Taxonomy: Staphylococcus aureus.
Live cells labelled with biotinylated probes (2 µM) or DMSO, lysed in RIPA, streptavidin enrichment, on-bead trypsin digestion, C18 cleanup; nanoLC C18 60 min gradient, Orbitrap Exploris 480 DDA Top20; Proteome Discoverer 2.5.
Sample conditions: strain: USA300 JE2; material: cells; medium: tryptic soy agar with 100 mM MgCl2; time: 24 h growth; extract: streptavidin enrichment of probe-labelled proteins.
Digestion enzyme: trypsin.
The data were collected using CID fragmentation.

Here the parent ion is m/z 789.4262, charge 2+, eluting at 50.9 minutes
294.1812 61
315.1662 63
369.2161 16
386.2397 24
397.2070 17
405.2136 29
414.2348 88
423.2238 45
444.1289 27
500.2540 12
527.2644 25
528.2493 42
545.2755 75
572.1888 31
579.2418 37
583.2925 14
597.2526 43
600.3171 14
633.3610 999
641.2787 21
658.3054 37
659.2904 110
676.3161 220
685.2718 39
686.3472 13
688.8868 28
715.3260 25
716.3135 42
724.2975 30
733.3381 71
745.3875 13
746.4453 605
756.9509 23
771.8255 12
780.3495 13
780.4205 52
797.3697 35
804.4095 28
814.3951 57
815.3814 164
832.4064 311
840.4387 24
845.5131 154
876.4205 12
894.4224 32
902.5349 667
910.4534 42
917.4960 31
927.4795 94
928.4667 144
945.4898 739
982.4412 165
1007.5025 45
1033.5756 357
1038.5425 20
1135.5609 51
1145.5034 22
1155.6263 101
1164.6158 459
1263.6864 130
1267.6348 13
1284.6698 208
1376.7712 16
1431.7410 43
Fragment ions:
y2	294.1812
y3	423.2238
y5	633.3610
y6	746.4453
y7	845.5131
y8	902.5349
y9	1033.5756
y10	1164.6158
y11	1263.6864
y12	1376.7712
y12 2+	688.8868
b3	315.1662
b4	414.2348
b5	545.2755
b6	676.3161
b7	733.3381
b8	832.4064
b9	945.4898
b11	1155.6263
b12	1284.6698
b13	1431.7410
y3-H2O	405.2136
b4-NH3	397.2070
b5-H2O	527.2644
b5-NH3	528.2493
b6-H2O	658.3054
b6-NH3	659.2904
b7-H2O	715.3260
b7-NH3	716.3135
b8-H2O	814.3951
b8-NH3	815.3814
b9-H2O	927.4795
b9-NH3	928.4667
b12-NH3	1267.6348
a4	386.2397
a8	804.4095
a9	917.4960
precursor-H2O 2+	780.4205
First choice: SNLVMMGVLPLEFK
Match confidence: 0.99
Competing matches: n/a
PTMs: none | Elemental formula: C72H120N16O19S2 | Mass error: +1.4 ppm | Explained intensity: 89% | Bond coverage: 11 of 13 | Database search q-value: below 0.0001 | Protein's organism: Staphylococcus aureus | Order taken from the database: S1-N2, P10-L11